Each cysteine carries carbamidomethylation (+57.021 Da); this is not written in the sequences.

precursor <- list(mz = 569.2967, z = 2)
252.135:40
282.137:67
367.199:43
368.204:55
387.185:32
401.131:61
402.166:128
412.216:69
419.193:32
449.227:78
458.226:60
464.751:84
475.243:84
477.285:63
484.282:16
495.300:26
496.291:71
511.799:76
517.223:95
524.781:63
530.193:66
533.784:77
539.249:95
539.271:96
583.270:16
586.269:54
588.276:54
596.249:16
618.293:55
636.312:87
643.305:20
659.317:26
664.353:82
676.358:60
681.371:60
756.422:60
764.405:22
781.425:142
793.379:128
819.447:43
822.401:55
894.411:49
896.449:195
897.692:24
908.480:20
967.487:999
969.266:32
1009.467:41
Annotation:
- 367.199: y3
- 402.166: internal ADTN
- 458.226: b5
- 475.243: y9-H2O++
- 477.285: y4-H2O
- 495.300: y4
- 524.781: y10-H2O++
- 533.784: y10++
- 643.305: b7
- 764.405: y7-NH3
- 781.425: y7
- 896.449: y8
- 967.487: y9
Candidates, best first:
- AVADTNAKGYK	99%
Chemical formula: C49H80N14O17
Precursor error: -3.3 ppm
Bonds covered: 7 of 10
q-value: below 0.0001
Source protein: Conserved hypothetical membrane protein (CCNA_01724, A0A0H3C8N5)
Order taken from the database: N6-A7, G9-K11

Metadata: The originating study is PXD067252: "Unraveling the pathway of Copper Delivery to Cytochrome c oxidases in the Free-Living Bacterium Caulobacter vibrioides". The origin of the sample is Caulobacter vibrioides NA1000. Sample conditions: strain: NA1000; material: whole cells. Protein cleavage by trypsin. Instrument = timsTOF Pro.